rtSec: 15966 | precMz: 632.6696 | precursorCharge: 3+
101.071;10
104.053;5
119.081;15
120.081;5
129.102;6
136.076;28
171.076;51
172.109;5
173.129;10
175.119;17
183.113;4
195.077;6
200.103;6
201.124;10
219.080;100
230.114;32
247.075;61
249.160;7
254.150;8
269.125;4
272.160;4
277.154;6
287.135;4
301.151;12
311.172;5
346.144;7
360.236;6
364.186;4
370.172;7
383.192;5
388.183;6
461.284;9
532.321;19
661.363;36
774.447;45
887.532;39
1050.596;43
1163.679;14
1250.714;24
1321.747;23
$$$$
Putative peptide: DMVTQASLYLLEATGKR - almost certain, 99%
Modified residues: none
Chemical formula: C82H138N22O27S
Calculated mass: 1894.9822 Da
Precursor mass error: +2.5 ppm
Share of listed intensity explained: 86%
Bonds covered: 13 of 16
Measured neutral mass: 1894.987 Da
Residues whose order the peaks leave open: D1-M2, T4-Q5, G15-K16
Identified fragments:
101.07 immonium Q
104.05 immonium M
136.08 immonium Y
172.11 y3-NH3²⁺
173.13 VT-CO internal
175.12 y1
183.11 VT-H2O internal
200.10 QA internal
201.12 VT internal
219.08 a2
230.11 TQ internal
247.08 b2
249.16 LY-CO internal
254.15 ASL-H2O internal
269.13 QAS-H2O internal
272.16 ASL internal
277.15 LY internal
287.14 QAS internal
301.15 TQA internal
346.14 b3
360.24 y3
364.19 SLY internal
388.18 TQAS internal
461.28 y4
532.32 y5
661.36 y6
774.45 y7
887.53 y8
1050.60 y9
1163.68 y10
1250.71 y11
1321.75 y12

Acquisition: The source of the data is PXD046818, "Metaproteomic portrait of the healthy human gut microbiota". The sample: organism: human gut metagenome; material: feces; clinical group: healthy. Protein cleavage by trypsin. Setup: orbitrap, HCD.